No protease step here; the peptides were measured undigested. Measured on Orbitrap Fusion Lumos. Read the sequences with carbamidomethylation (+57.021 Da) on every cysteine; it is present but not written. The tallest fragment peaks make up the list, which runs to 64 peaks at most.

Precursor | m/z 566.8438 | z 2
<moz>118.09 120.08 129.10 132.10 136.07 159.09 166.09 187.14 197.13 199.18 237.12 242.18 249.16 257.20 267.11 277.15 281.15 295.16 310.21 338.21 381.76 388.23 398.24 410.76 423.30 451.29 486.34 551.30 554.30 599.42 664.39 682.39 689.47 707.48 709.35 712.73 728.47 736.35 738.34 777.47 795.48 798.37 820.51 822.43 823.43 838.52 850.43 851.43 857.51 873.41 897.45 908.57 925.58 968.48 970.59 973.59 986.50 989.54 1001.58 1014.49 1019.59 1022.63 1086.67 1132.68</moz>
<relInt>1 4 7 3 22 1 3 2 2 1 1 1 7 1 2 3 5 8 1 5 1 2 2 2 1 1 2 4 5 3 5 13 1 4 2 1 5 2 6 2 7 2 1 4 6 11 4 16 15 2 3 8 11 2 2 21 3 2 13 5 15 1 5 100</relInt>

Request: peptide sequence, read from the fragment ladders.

The precursor's neutral mass is 1131.673 Da, given m/z 566.8438 and charge 2+.

With water plus a proton (19.018) as the starting point, the y ladder from the C-terminus reads:
y1 132.10: +113.08 = L/I
y2 295.16: +163.06 = Y
y4 554.30: +259.14 = possibly K + M
y5 682.39: +128.09 = K
y6 795.48: +113.09 = L/I
y7 908.57: +113.09 = L/I
Delta mass, final y ion to intact peptide (MH+): 224.11 = possibly H + S

b ladder, starting at 1.007 for a proton, read from the N-terminus:
b(n) 338.21: +337.20 = an open gap
b(n) 451.29: +113.08 = L/I
b(n) 707.48: +256.19 = tentatively K + K
b(n) 838.52: +131.04 = M
b(n) 1001.58: +163.06 = Y
Mass difference, last b ion to MH+ minus H2O: 113.09 = L/I

Across the two ladders, b 707.48 to the complement of y 554.30: 128.09 = K

From these steps alone: <224.11>LLKKMYL. L is written for L/I.

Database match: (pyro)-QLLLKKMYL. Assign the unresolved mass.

Gap 224.11 -> (pyro)-QL (224.116)
Total: 1131.673 Da calculated, 1131.673 Da from the precursor.

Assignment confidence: very high
Marked peaks: [(132.10, "y1"), (136.07, "immonium Y"), (197.13, "a2"), (277.15, "y2-H2O"), (295.16, "y2"), (310.21, "a3"), (338.21, "b3"), (388.23, "int KKM"), (398.24, "y6 2+"), (410.76, "b7-H2O 2+"), (423.30, "a4"), (451.29, "b4"), (551.30, "int KKMY"), (554.30, "y4"), (682.39, "y5"), (689.47, "b6-H2O"), (707.48, "b6"), (795.48, "y6"), (820.51, "b7-H2O"), (838.52, "b7"), (908.57, "y7"), (973.59, "a8"), (1001.58, "b8"), (1132.68, "prec")]